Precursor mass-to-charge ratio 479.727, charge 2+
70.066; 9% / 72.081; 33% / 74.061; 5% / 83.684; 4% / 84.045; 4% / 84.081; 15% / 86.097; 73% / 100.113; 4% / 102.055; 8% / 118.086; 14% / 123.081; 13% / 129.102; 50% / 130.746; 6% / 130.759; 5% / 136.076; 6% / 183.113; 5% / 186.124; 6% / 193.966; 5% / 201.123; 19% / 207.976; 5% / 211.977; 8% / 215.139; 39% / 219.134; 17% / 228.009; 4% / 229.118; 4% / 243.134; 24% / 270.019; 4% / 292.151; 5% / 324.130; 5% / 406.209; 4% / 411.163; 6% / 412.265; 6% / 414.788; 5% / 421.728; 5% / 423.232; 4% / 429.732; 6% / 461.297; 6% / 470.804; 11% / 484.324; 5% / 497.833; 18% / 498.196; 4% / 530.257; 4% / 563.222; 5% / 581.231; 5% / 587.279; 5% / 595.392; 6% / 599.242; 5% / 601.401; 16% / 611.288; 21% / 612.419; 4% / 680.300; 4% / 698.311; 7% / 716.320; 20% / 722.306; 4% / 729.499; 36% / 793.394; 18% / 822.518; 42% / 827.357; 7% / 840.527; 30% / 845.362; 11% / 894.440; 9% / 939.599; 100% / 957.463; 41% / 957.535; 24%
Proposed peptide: LEEGHSSTV
Probability correct: 0.99
Not ruled out: none found
Modified residues: none; Monoisotopic mass: 957.4403 Da; Matched intensity: 34%; Cleavages seen: 6 of 8; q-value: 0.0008; Protein: mRNA cap guanine-N(7) methyltransferase (RNMT, O43148); Protein's organism: Homo sapiens; Neutral mass: 957.439 Da
Interpreted peaks: 72.081 imm. V, 74.061 imm. T, 84.045 imm. E-H2O, 86.097 imm. L/I, 102.055 imm. E, 118.086 y1+, 201.123 y2-H2O+, 215.139 a2+, 219.134 y2+, 243.134 b2+, 324.130 internal EGH, 411.163 internal EGHS, 530.257 y5+, 587.279 y6+, 698.311 y7-H2O+, 716.320 y7+, 722.306 b7-H2O+, 827.357 y8-H2O+, 845.362 y8+

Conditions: The sample derives from Homo sapiens. Sample conditions: material: lung tumor tissue; clinical group: non-small cell lung carcinoma; extract: MHC class I immunoprecipitation (W6/32), eluted peptides. A protease was not used on the sample before the peptides were measured. Spectrometer: orbitrap.